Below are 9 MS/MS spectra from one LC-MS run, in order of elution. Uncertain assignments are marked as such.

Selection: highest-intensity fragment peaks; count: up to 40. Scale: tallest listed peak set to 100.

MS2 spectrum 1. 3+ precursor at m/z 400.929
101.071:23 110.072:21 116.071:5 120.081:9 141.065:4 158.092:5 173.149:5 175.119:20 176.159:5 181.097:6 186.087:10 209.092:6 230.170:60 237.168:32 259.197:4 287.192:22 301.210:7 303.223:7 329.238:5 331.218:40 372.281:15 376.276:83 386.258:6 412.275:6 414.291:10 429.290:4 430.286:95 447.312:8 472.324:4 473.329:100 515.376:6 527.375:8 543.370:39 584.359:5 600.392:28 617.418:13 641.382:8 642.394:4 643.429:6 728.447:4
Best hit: unassigned

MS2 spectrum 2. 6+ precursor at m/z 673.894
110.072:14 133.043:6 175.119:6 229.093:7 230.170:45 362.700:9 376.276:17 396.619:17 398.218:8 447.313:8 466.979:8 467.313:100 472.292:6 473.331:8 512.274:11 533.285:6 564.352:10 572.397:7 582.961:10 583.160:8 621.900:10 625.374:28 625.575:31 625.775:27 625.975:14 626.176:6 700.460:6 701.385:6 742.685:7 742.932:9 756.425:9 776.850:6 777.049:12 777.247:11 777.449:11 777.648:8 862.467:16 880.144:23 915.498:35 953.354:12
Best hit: (tmt)-LEATGVDPDK(tmt)PK(tmt)PEATGEDPDK(tmt)K(tmt)PK(tmt) isolated at M+1 [75%]
Fragment matches: 467.313 (y6³⁺); 230.170 (tag ion); 915.498 (b7); 880.144 (b19³⁺); 396.619 (y4³⁺); 376.276 (y1); 473.331 (y2); 472.292 (b2); 700.460 (y6²⁺)

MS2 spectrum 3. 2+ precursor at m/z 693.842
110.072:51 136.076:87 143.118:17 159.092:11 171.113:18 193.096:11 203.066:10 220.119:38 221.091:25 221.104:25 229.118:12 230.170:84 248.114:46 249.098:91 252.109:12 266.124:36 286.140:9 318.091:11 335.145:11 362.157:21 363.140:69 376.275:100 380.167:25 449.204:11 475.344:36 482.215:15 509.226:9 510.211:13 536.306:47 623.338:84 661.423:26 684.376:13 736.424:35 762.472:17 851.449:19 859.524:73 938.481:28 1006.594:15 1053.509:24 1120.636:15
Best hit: YGLDSDLSC(cam)K(tmt) [99%]
Residues the ladder does not order: Y1-G2
Fragment matches: 376.275 (y1); 136.076 (immonium Y); 623.338 (y3); 230.170 (tag ion); 536.306 (y2); 736.424 (y4); 938.481 (y6); 221.091 (b2); 1053.509 (y7); 851.449 (y5); 193.096 (a2); 318.091 (DSD internal); 449.204 (b4); 286.140 (GLD internal)

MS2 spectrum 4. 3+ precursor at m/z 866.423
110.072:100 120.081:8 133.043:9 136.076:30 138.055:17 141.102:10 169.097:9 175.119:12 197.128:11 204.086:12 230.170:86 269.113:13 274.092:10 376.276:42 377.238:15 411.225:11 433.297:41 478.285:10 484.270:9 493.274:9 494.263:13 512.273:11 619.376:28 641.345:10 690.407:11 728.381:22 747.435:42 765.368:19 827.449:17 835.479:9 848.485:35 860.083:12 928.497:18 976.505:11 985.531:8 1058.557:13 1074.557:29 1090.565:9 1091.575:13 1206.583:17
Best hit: (tmt)-FTYSVTYDGC(cam)TSHTGAWGK(tmt) isolated at M+1 [99%]
Residues the ladder does not order: Y7-D8, G9-S12
Fragment matches: 110.072 (immonium H); 230.170 (tag ion); 747.435 (y5); 376.276 (y1); 433.297 (y2); 848.485 (y6); 136.076 (immonium Y); 619.376 (y3); 728.381 (b4); 928.497 (b6); 827.449 (b5); 1206.583 (b8); 377.238 (b1); 860.083 (prec-H2O³⁺); 690.407 (y4); 641.345 (b3); 478.285 (b2); 484.270 (y7-H2O²⁺); 493.274 (y7²⁺); 133.043 (immonium C(cam)); 120.081 (immonium F); 985.531 (y7)

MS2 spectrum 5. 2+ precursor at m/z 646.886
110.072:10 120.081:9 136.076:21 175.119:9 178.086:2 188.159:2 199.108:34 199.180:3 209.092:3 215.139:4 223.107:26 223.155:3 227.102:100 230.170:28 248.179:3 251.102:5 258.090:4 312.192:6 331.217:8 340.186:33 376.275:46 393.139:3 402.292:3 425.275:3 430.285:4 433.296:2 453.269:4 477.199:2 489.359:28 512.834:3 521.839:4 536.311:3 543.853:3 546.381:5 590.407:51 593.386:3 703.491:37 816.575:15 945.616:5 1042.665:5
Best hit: SYPEILTLK(tmt) [99%]
Residues the ladder does not order: S1-Y2
Fragment matches: 227.102 (PE internal); 590.407 (y3); 376.275 (y1); 703.491 (y4); 199.108 (PE-CO internal); 340.186 (PEI internal); 230.170 (tag ion); 489.359 (y2); 223.107 (a2); 136.076 (immonium Y); 816.575 (y5); 945.616 (y6); 1042.665 (y7); 251.102 (b2); 215.139 (LT internal); 521.839 (y7²⁺); 453.269 (PEIL internal); 209.092 (PE-H2O internal); 512.834 (y7-H2O²⁺); 477.199 (b4)

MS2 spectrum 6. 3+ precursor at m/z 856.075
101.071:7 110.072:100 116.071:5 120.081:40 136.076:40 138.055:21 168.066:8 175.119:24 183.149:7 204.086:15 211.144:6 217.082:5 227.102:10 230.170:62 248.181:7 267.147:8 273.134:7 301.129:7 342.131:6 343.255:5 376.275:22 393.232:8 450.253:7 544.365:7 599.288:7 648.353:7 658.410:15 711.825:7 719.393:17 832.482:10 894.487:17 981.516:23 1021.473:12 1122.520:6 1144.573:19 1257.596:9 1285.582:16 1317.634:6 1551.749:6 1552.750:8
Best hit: FFTREPQDTYHYSPFSLFQR [90%]
Residues the ladder does not order: F1-D8, P14-Q19
Fragment matches: 110.072 (immonium H); 120.081 (immonium F); 136.076 (immonium Y); 175.119 (y1); 981.516 (y8); 1144.573 (y9); 894.487 (y7); 1285.582 (b10); 1021.473 (b8); 227.102 (EP internal); 1257.596 (a10); 267.147 (a2); 273.134 (YH-CO internal); 301.129 (YH internal); 101.071 (immonium Q); 711.825 (b11²⁺); 1122.520 (b9); 217.082 (DT internal)

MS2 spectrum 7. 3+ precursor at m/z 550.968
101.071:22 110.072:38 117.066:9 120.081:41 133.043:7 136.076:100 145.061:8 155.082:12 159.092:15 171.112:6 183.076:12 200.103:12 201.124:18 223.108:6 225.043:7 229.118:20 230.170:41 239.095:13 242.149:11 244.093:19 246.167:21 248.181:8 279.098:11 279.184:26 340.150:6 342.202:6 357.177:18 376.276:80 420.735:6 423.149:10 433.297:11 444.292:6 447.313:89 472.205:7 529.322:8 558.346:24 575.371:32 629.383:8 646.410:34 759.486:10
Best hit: GSYDLQDLLAQAK(tmt) [99%]
Residues the ladder does not order: G1-S2, Y3-D4, L5-L8
Fragment matches: 136.076 (immonium Y); 447.313 (y2); 376.276 (y1); 230.170 (tag ion); 646.410 (y4); 575.371 (y3); 101.071 (immonium Q); 229.118 (DL internal); 244.093 (QD internal); 201.124 (DL-CO internal); 357.177 (DLQ internal); 200.103 (AQ internal); 242.149 (LQ internal); 279.098 (YD internal); 759.486 (y5); 423.149 (b4); 117.066 (a2); 629.383 (y4-NH3); 145.061 (b2); 472.205 (DLQD internal); 342.202 (DLL internal)

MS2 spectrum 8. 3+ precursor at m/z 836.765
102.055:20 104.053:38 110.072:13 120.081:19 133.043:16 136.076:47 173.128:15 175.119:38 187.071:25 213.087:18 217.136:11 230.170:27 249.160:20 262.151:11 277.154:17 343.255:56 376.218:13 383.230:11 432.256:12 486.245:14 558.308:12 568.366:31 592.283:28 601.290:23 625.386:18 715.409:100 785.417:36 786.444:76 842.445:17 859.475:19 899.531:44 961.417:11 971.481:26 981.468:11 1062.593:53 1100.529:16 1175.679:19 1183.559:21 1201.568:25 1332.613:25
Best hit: (tmt)-LPQGC(cam)GEQ(deam)TMIYLAPTLAASR isolated at M+1 [90%]
Residues the ladder does not order: P2-Q3, P15-A19
Fragment matches: 715.409 (y7); 786.444 (y8); 343.255 (b1); 1062.593 (y10); 136.076 (immonium Y); 899.531 (y9); 104.053 (immonium M); 175.119 (y1); 785.417 (b5); 568.366 (b3); 230.170 (tag ion); 971.481 (b7); 1201.568 (b9); 1332.613 (b10); 187.071 (GE internal); 1183.559 (b9-H2O); 249.160 (IY-CO internal); 102.055 (immonium E); 1175.679 (y11); 625.386 (b4); 842.445 (b6); 277.154 (IY internal); 1100.529 (b8); 133.043 (immonium C(cam)); 262.151 (y2); 383.230 (LAPT internal)

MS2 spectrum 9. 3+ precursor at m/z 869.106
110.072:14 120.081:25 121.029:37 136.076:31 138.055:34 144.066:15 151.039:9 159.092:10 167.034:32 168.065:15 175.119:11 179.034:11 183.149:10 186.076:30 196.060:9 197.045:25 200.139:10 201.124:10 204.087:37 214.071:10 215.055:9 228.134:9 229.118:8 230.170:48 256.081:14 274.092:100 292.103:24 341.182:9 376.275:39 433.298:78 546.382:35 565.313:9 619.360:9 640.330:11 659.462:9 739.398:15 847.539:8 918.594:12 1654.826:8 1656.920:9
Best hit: (tmt)-VDINTYVFTNN(deam)MIC(cam)AGGEK(tmt) [15%] or (tmt)-VDIN(deam)TYVFTNNMIC(cam)AGGEK(tmt) [15%] or (tmt)-VDINTYVFTN(deam)NMIC(cam)AGGEK(tmt) [15%]
Fragment matches under the best match: 230.170 (tag ion); 376.275 (y1); 136.076 (immonium Y); 120.081 (immonium F); 619.360 (y4)

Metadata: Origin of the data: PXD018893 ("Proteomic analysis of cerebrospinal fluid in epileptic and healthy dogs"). Origin (species): Canis lupus familiaris. Sample conditions: material: cerebrospinal fluid. The proteins underwent trypsin digestion. Acquisition instrument: Q Exactive Plus.